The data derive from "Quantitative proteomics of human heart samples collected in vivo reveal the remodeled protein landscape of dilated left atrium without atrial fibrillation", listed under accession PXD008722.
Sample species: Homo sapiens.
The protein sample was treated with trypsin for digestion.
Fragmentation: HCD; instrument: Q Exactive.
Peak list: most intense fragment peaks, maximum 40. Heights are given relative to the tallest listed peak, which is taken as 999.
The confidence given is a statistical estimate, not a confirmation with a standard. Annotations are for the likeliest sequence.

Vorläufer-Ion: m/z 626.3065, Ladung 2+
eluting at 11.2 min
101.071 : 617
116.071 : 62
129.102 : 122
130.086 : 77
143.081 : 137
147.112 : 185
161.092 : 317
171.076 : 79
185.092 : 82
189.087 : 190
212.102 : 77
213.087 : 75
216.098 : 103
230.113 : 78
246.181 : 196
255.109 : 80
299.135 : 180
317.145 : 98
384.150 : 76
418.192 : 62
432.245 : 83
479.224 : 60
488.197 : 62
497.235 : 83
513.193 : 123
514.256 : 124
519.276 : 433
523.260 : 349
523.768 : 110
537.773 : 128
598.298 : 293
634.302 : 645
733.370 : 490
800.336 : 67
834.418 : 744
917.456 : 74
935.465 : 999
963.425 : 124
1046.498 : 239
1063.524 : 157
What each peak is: {"immonium Q": 101.071, "y1-H2O": 129.102, "y1-NH3": 130.086, "y1": 147.112, "a2": 161.092, "b2-H2O": 171.076, "b2": 189.087, "internal-QT-H2O": 212.102, "internal-SQ": 216.098, "internal-QT": 230.113, "y2": 246.181, "b3-H2O": 299.135, "b3": 317.145, "b4": 418.192, "y4": 432.245, "y5": 519.276, "y10-H2O 2+": 523.260, "y6": 634.302, "y7": 733.370, "y8": 834.418, "y9-H2O": 917.456, "y9": 935.465, "y10-NH3": 1046.498, "y10": 1063.524}
Best match: TSQTTVDSGEVK
Probability correct: 0.99
Modifications: none
Formula: C50H86N14O23
Calculated mass: 1250.5990 Da
Precursor mass error: -0.5 ppm
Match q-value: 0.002
Protein match: Ubiquinone biosynthesis O-methyltransferase, mitochondrial (COQ3, Q9NZJ6)
Location: 87-98
Specificity: one end was not made by the enzyme